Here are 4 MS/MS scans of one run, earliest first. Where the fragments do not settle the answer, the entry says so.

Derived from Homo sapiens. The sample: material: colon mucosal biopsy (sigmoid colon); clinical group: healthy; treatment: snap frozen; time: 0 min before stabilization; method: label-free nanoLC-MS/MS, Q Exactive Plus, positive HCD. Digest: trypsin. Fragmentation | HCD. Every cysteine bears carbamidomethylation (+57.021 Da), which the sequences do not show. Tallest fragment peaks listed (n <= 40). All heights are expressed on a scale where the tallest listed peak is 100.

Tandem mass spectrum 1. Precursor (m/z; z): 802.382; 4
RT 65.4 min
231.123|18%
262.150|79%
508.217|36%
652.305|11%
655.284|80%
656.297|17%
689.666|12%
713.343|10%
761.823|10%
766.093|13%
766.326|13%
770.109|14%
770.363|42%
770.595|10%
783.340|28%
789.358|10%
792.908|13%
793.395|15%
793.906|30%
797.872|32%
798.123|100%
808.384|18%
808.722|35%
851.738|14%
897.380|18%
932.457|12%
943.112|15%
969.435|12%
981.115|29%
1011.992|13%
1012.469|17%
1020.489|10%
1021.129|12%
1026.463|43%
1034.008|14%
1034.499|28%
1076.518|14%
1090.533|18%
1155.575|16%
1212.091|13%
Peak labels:
y2	262.15
y4	508.22
y5	655.28
y6	783.34
y7	897.38
y16++	1011.99
y21+++	851.74
y25+++	1026.46
b17++	1034.01
b17+++	689.67
b18++	1090.53
b19+++	770.36
b20++	1212.09
b20+++	808.38
y6-NH3	766.33
parent-NH3++++	797.87
parent-NH3++++ M+1	798.12
b20+++ M+1	808.72
Proposed sequence: KHNLCGESEKEQIREDILENQFMDSR picked at isotope +1 (0.90)
Observed mass: 3205.499 Da (M+1 peak)

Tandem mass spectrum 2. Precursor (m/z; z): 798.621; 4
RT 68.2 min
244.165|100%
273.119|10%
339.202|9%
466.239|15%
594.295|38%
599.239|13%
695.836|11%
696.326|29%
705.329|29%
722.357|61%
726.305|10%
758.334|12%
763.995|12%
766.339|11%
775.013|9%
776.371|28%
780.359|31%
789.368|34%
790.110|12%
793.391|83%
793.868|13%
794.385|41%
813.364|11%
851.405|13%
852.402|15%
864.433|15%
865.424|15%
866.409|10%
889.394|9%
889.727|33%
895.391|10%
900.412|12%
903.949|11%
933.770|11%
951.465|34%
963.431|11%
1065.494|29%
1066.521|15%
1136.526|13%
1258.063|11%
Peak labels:
y3	466.24
y4	594.30
y5	722.36
y6	793.39
y7	864.43
y8	951.47
y9	1065.49
y10	1136.53
y17++	903.95
y5-NH3	705.33
y6-NH3	776.37
parent-NH3++++	794.39
internal SGQ	273.12
internal PLQ	339.20
Proposed sequence: (carb)-Q(deam)SGQTDPLQKEELQSGVDAANSAAQQYQR (0.20) or (carb)-QSGQTDPLQ(deam)KEELQSGVDAANSAAQQYQR (0.20) or (carb)-QSGQTDPLQKEELQSGVDAANSAAQQYQR picked at isotope +1 (0.15) or (carb)-QSGQTDPLQKEELQ(deam)SGVDAANSAAQQYQR (0.15)
Observed mass: 3190.455 Da

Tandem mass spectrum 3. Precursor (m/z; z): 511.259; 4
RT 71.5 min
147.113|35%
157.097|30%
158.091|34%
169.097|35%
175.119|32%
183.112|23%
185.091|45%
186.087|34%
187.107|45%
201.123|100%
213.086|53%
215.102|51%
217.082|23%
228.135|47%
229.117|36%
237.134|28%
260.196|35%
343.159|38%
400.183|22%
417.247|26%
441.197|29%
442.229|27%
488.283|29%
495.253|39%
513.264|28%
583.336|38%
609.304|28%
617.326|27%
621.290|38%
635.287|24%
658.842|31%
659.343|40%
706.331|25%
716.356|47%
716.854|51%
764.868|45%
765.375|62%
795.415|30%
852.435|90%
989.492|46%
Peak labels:
y1	147.11
y2	260.20
y4	583.34
y6	795.42
y7	852.44
y8	989.49
y8++	495.25
y10++	609.30
y11++	658.84
y12++	716.36
y13++	764.87
b2	215.10
b4	442.23
b5	513.26
a2	187.11
internal DIN	343.16
internal PDVE	441.20
y11++ M+1	659.34
y12++ M+1	716.85
y13++ M+1	765.38
Proposed sequence: VDINAPDVEVHGPDWHLK picked at isotope +1 (0.90)
Observed mass: 2041.007 Da (M+1 peak)

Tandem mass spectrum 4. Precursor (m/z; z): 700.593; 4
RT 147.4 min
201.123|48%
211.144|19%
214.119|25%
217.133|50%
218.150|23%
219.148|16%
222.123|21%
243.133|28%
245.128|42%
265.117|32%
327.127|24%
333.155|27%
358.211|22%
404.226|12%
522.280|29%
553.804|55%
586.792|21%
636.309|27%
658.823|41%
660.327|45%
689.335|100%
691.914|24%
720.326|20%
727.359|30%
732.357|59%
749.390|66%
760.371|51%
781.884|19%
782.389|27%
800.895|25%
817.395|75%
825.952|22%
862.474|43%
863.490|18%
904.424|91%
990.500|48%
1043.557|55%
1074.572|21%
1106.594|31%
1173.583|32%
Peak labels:
y2	218.15
y3	404.23
y6	689.34
y7	760.37
y8	817.40
y9	904.42
b9	990.50
b12++	658.82
b13++	732.36
b14++	781.88
y2-NH3	201.12
a3	214.12
internal PF-CO	217.13
internal PF	245.13
internal PDN	327.13
internal FGQ	333.16
b14++ M+1	782.39
Proposed sequence: SGPFGQIFRPDNFVFGQSGAGNNWAK picked at isotope +1 (0.90)
Observed mass: 2798.343 Da (M+1 peak)